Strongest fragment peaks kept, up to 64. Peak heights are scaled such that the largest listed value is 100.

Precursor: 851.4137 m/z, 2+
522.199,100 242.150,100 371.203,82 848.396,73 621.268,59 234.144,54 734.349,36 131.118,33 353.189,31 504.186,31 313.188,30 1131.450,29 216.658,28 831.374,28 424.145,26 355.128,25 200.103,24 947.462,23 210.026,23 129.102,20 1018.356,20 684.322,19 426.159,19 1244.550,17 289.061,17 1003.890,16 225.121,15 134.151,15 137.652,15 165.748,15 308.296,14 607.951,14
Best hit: LQAQQDAVNIVC[Trioxidation]HSK (prob. 90%)
Mods: trioxidation on C12 | Theoretical neutral mass: 1700.8152 Da | Source protein: 26S proteasome non-ATPase regulatory subunit 4 (PSMD4, P55036) | Position in protein: 26-40 | Measured neutral mass: 1700.813 Da | Order not fixed by the main ion series: L1-Q2, Q4-D6, S14-K15
Assignments:
522.199,100[y4] 242.150,100[b2] 371.203,82[y3] 848.396,73[y7] 621.268,59[y5] 234.144,54[y2] 734.349,36[y6] 131.118,33[none] 353.189,31[y3-18] 504.186,31[y4-18] 313.188,30[b3] 1131.450,29[none] 216.658,28[none] 831.374,28[y7-17] 424.145,26[none] 355.128,25[none] 200.103,24[QA internal] 947.462,23[y8] 210.026,23[none] 129.102,20[y1-18] 1018.356,20[none] 684.322,19[b6] 426.159,19[none] 1244.550,17[y11-17] 289.061,17[C[Trioxidation]H internal] 1003.890,16[none] 225.121,15[b2-17] 134.151,15[none] 137.652,15[none] 165.748,15[none] 308.296,14[none] 607.951,14[none]

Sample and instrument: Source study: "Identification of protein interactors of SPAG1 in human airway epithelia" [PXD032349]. The analysed material came from Homo sapiens. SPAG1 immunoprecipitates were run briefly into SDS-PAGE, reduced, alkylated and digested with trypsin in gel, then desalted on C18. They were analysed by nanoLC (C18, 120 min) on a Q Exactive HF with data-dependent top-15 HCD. Proteins were cut into peptides with trypsin. Fragmentation: HCD; instrument: Q Exactive HF.